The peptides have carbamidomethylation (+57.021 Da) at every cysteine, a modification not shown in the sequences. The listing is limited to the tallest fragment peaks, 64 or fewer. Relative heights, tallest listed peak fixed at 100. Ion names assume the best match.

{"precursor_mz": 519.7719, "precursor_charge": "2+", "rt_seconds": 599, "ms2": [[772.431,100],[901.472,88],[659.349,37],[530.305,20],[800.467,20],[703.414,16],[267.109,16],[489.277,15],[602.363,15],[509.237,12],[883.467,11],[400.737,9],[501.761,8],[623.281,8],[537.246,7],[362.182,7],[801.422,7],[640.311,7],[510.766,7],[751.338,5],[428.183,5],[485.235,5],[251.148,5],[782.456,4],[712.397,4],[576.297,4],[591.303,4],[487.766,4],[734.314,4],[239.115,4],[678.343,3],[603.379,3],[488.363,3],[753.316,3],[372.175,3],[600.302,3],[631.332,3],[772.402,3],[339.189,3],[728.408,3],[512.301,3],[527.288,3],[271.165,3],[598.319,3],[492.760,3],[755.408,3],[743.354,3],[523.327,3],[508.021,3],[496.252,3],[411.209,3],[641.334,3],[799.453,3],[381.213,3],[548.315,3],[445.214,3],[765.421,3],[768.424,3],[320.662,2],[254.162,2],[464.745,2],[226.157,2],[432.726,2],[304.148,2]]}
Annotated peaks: y4 = 530.305, y5 +E = 659.349, y6 +L = 772.431, y7 +E = 901.472, b2 +HE = 267.109, b4 +LE = 509.237, b5 +N = 623.281, b6 +Q = 751.338, y5-H2O = 641.334, y6-NH3 = 755.408, y7-H2O = 883.467, b3-H2O = 362.182, b6-NH3 = 734.314, a2 = 239.115, precursor-H2O 2+ = 510.766, int(ELE) = 372.175, int(LENQ) = 485.235
Best hit: HELENQLR, 99%
PTMs: none
Theoretical neutral mass: 1037.5254 Da
Error: +3.7 ppm
Intensity explained: 60%
Bonds covered: 6 of 7
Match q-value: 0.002

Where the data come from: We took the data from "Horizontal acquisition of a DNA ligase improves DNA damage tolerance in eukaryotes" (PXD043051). The specimen is from Adineta vaga. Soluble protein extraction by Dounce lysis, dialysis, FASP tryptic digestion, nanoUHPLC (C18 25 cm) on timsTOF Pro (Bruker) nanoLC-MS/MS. Experimental condition: material: whole animal soluble protein extract. Protein digestion was performed with trypsin. What were the spectra measured on? timsTOF Pro.